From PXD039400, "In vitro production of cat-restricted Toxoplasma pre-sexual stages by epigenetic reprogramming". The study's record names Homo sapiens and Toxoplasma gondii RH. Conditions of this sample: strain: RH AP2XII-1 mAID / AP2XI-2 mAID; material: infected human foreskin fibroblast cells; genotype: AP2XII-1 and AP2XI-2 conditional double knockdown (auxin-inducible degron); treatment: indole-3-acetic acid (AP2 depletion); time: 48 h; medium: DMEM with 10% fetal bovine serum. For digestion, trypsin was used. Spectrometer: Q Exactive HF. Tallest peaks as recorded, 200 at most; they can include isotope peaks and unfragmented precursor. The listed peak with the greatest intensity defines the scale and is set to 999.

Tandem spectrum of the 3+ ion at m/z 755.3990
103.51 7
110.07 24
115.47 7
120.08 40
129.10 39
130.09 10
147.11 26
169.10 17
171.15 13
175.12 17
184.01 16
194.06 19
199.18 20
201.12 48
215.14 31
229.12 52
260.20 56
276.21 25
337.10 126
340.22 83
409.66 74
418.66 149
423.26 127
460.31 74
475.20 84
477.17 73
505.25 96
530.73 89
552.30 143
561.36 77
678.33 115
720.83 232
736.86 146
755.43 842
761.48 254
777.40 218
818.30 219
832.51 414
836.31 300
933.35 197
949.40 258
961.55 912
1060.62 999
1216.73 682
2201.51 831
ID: AC(+57.02)QM(+15.99)QNSLVGVVEASLTSLLK
Probability correct: 90%
Modified residues: carbamidomethylation on C2 and oxidation on M4
Error: +8.8 ppm
Protein: Nuclear cap binding protein, putative (BN1205_002230, B9QCY2)
Species: Toxoplasma gondii
Observed mass: 2263.175 Da
Order not shown by the fragments: A1-S7, G10-V11, S15-L16, S18-L19
Fragment matches:
y(10)	1060.62
y(9)	961.55
y(12)	1216.73
y(8)	832.51
b(7)	836.31
b(8)	949.40
y(7)	761.48
b(7)-H2O	818.30
y(5)	561.36
y(4)	460.31
y(2)	260.20
internal-VE	229.12
internal-SL	201.12
y(1)-H2O	129.10
internal-LT	215.14
y(1)	147.11
y(1)-NH3	130.09